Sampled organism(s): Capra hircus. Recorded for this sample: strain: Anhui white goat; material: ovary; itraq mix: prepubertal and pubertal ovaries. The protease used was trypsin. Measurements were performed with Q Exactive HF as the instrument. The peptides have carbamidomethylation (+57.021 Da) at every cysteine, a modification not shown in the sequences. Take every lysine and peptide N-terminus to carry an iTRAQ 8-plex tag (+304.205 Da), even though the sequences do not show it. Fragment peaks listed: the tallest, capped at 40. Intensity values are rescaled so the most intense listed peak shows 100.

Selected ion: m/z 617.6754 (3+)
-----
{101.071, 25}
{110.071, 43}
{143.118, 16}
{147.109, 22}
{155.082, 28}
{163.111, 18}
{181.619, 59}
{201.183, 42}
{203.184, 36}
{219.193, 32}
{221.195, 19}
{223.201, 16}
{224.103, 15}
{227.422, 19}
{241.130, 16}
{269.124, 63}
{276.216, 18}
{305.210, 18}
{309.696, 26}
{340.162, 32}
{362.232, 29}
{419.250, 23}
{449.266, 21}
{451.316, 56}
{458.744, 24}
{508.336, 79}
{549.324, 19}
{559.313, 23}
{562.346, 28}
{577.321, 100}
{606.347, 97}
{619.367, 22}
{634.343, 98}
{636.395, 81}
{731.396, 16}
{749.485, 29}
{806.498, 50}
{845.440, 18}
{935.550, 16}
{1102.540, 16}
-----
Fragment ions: none made
Rank 1: no confident match
Measured neutral mass: 1850.004 Da